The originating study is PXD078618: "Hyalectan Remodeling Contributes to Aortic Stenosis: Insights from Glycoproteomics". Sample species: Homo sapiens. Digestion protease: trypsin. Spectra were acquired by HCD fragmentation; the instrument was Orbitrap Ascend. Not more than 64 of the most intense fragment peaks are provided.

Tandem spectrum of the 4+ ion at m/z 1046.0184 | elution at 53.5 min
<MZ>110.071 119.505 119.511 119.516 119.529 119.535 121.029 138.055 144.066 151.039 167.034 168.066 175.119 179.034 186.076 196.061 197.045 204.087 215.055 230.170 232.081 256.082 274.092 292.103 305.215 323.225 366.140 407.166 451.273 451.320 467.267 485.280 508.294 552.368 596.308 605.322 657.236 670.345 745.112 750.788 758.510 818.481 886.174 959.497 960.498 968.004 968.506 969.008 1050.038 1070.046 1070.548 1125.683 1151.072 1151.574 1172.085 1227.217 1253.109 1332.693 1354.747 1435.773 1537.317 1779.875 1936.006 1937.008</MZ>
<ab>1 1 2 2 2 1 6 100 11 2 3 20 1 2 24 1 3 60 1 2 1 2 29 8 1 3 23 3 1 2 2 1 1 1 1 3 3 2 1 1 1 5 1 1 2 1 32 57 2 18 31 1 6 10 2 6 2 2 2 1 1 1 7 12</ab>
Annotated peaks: {"y1 +K(tmtpro)": 451.320, "y2 +T": 552.368, "b4": 758.510, "HexNAc fragment": 138.055, "HexNAc fragment": 144.066, "HexNAc-2H2O": 168.066, "HexNAc-H2O": 186.076, "HexNAc": 204.087, "HexHexNAc": 366.140, "Y0³⁺": 750.788, "Y1³⁺": 818.481, "Y2³⁺": 886.174, "Y0²⁺": 1125.683, "Y1²⁺": 1227.217, "immonium H": 110.071, "intact tag": 305.215}
Ranking:
1. (tmtpro)-LLQVVYLHSNNITK(tmtpro) carrying about 1931 Da of N-glycan of unsettled composition (high, 90%)
Observed mass: 4180.044 Da